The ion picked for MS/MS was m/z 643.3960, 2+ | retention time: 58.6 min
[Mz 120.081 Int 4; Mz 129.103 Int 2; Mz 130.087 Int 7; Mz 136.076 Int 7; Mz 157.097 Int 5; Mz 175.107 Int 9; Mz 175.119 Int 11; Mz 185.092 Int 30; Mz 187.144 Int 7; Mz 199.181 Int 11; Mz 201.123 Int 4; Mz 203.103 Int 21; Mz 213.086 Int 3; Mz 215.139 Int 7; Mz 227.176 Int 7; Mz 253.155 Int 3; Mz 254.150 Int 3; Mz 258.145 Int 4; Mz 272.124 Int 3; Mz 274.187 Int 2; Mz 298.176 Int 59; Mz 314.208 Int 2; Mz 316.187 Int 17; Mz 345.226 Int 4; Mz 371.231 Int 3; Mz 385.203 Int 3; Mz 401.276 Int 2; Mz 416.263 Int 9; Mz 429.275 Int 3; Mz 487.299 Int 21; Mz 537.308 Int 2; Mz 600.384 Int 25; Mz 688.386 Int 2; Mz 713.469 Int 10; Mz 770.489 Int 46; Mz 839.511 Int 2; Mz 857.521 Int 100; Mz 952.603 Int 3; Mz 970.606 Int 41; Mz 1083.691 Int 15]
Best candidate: TTLLSGLIAAAVR
Estimated confidence: 0.99
Formula: C57H104N16O17
Monoisotopic mass: 1284.7765 Da
Bonds covered: 11 of 12
From protein: Phenylalanine--tRNA ligase beta subunit (pheT, Q0RFA4)
Residues: 598-610
Precursor neutral mass: 1284.777 Da
Residues the ladder does not order: none
Assigned peaks:
[Mz 120.081 Int 4 "unknown"; Mz 129.103 Int 2 "unknown"; Mz 130.087 Int 7 "unknown"; Mz 136.076 Int 7 "unknown"; Mz 157.097 Int 5 "unknown"; Mz 175.107 Int 9 "a2"; Mz 175.119 Int 11 "y1"; Mz 185.092 Int 30 "b2-H2O"; Mz 187.144 Int 7 "TL-CO internal"; Mz 199.181 Int 11 "LL-CO internal"; Mz 201.123 Int 4 "LS internal"; Mz 203.103 Int 21 "b2"; Mz 213.086 Int 3 "unknown"; Mz 215.139 Int 7 "TL internal"; Mz 227.176 Int 7 "LL internal"; Mz 253.155 Int 3 "unknown"; Mz 254.150 Int 3 "unknown"; Mz 258.145 Int 4 "LSG internal"; Mz 272.124 Int 3 "unknown"; Mz 274.187 Int 2 "y2"; Mz 298.176 Int 59 "b3-H2O"; Mz 314.208 Int 2 "LLS internal"; Mz 316.187 Int 17 "b3"; Mz 345.226 Int 4 "y3"; Mz 371.231 Int 3 "LLSG internal"; Mz 385.203 Int 3 "unknown"; Mz 401.276 Int 2 "a4"; Mz 416.263 Int 9 "y4"; Mz 429.275 Int 3 "b4"; Mz 487.299 Int 21 "y5"; Mz 537.308 Int 2 "unknown"; Mz 600.384 Int 25 "y6"; Mz 688.386 Int 2 "unknown"; Mz 713.469 Int 10 "y7"; Mz 770.489 Int 46 "y8"; Mz 839.511 Int 2 "y9-H2O"; Mz 857.521 Int 100 "y9"; Mz 952.603 Int 3 "y10-H2O"; Mz 970.606 Int 41 "y10"; Mz 1083.691 Int 15 "y11"]

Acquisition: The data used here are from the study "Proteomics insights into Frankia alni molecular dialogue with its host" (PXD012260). Sample source (organism): Frankia alni ACN14a. Experimental condition: strain: ACN14a. Digestion of the proteins employed trypsin. Spectra were acquired on Q Exactive.